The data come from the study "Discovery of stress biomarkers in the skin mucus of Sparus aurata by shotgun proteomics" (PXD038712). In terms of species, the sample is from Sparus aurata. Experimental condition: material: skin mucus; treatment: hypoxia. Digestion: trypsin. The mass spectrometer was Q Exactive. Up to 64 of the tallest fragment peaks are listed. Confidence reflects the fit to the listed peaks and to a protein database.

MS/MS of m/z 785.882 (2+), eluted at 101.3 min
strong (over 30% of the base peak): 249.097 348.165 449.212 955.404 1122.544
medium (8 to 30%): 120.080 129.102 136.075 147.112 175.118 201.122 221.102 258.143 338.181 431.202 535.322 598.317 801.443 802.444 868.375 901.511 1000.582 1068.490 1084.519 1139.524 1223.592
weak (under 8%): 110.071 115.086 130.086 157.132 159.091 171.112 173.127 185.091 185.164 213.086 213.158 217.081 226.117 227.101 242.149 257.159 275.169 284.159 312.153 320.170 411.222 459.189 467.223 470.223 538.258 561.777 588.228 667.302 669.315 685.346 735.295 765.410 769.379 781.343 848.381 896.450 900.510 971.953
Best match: [-17.0265]-QHVTPEMTEFLQK
Chance of being right: 99%
Intensity explained: 59% | Cleavages seen: 8 of 12 | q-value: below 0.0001 | From protein: Phosphomannomutase (PMM2, A0A671UVY5) | Position in protein: 25-37 | Protein's organism: Sparus aurata | Neutral mass: 1569.749 Da | Stretches of unproven order: Q1-H2, P5-E6, T8-E9, F10-L11
Fragment annotation: {"147.11": "y1", "275.17": "y2", "535.32": "y4", "765.41": "y6", "896.45": "y7", "1122.54": "y9", "561.78": "y9(2+)", "1223.59": "y10", "249.10": "b2", "348.17": "b3", "449.21": "b4", "129.10": "y1-H2O", "130.09": "y1-NH3", "257.16": "y2-H2O", "258.14": "y2-NH3", "431.20": "b4-H2O", "221.10": "a2", "320.17": "a3", "173.13": "internal-VT-CO", "201.12": "internal-VT", "227.10": "internal-PE", "242.15": "internal-LQ", "338.18": "internal-HVT", "459.19": "internal-TPEM", "588.23": "internal-PEMTE", "735.30": "internal-PEMTEF", "110.07": "imm. H", "120.08": "imm. F"}